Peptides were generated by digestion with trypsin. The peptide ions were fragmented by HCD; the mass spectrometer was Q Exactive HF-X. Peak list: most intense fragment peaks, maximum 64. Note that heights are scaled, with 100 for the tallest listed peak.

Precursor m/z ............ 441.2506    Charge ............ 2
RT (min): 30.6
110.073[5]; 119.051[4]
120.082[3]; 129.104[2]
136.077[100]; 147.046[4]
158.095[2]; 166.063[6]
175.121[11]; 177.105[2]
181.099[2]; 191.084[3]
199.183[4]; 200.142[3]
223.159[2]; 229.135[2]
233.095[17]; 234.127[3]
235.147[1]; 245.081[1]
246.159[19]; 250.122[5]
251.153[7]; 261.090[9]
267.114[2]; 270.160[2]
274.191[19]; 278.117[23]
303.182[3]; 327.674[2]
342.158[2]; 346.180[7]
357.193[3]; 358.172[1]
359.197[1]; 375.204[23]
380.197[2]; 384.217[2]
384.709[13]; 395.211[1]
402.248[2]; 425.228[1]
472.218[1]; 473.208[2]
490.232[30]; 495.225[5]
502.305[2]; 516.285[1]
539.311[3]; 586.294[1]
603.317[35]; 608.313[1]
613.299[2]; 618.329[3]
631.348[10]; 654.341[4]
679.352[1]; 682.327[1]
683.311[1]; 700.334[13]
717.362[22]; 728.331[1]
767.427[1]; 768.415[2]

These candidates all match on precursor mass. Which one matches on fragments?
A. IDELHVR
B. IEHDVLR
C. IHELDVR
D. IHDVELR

Choose C, IHELDVR. The b and y ion matches total 5 for A, 6 for B, 9 for C and 5 for D.

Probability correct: 98%
Identified fragments:
274.191: y_2
384.709: y_6^2
175.121: y_1
631.348: y_5
251.153: b_2
110.073: immonium H
502.305: y_4
223.159: a_2
380.197: b_3
158.095: y_1-NH3
768.415: y_6
608.313: b_5
Likely co-fragmented peptide: YNIDEAR [z=2] - y_2 246.159, b_2 278.117, y_3 375.204, y_4 490.232, y_5 603.317, y_6 717.362